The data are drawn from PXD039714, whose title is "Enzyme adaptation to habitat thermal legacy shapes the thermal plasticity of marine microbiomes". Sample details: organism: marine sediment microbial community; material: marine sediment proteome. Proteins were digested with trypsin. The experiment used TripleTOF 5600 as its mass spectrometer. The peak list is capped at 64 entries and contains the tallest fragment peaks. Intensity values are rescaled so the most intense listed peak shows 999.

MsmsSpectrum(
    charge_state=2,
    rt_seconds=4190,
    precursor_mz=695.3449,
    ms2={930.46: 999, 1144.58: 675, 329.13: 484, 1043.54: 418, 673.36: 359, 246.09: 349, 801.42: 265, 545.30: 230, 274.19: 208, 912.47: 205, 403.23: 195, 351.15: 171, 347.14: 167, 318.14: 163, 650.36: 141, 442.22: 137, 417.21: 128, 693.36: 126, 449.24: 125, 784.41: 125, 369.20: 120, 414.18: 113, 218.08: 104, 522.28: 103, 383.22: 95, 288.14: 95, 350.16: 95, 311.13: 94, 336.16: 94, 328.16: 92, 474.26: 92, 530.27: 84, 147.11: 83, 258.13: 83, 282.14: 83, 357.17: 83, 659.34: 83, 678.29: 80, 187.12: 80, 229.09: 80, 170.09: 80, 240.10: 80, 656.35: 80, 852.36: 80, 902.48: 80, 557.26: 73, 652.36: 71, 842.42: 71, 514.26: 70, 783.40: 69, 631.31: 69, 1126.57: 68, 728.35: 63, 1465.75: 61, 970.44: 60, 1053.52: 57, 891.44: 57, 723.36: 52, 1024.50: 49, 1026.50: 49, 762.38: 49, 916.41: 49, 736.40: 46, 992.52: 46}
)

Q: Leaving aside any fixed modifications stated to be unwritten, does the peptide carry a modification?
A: No.

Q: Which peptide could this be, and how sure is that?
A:
1. NMTIEQQAAEVR, 99%

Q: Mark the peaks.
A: 930.46: y8, 1144.58: y10, 329.13: b3-H2O, 1043.54: y9, 673.36: y6, 246.09: b2, 801.42: y7, 545.30: y5, 274.19: y2, 403.23: y3, 347.14: b3, 784.41: y7-NH3, 522.28: y9(2+), 328.16: int. QQA, 474.26: y4, 783.40: y7-H2O, 1126.57: y10-H2O, 970.44: b9-NH3, 1026.50: y9-NH3, 916.41: b8